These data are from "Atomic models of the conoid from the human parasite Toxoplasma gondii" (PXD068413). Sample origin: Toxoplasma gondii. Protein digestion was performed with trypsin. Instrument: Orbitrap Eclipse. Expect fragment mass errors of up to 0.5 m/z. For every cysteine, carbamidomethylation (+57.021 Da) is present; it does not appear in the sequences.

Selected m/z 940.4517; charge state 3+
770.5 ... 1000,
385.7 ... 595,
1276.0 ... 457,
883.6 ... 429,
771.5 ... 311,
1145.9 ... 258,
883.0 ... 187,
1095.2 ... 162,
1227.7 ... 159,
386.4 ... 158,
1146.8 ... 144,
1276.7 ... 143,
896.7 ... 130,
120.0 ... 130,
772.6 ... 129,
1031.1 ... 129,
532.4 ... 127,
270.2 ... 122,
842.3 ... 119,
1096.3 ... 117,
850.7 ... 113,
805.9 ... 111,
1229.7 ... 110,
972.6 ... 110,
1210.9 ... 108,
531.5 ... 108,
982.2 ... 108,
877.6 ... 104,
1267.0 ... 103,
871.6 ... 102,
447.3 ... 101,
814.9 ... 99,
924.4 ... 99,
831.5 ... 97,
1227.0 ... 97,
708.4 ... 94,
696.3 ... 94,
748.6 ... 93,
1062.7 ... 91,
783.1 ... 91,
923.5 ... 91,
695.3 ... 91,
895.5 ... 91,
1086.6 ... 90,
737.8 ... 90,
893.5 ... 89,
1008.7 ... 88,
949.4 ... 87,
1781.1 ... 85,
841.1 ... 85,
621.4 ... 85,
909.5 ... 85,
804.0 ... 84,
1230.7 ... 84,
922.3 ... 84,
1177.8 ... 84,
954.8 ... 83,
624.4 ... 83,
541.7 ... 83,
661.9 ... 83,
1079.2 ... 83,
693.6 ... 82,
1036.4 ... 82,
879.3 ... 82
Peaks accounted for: 770.5 y7, 385.7 y7²⁺, 1276.0 y23²⁺, 771.5 y7 isotope, 1145.9 y21²⁺, 1095.2 y20²⁺, 120.0 imm(F), 270.2 b3, 1229.7 y12, 972.6 y9, 447.3 y4, 924.4 b17²⁺, 831.5 a8, 1227.0 y22²⁺, 923.5 y17²⁺, 841.1 y16-H2O²⁺, 1230.7 y12 isotope
Peptide call: DGPPYTEVDFLDQLGSLSDPPEGSRK, 0.90
Modified residues: none; Precursor error: +1.3 ppm; Intensity explained: 43%; Bond coverage: 9 of 25; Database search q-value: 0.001; From protein: Uncharacterized protein (TGME49_274120, S8GJQ7); Protein positions: 137-162; Order not fixed by the main ion series: D1-P3, E7-D9, F10-L14, G15-L17, S18-D19, P20-E22, G23-K26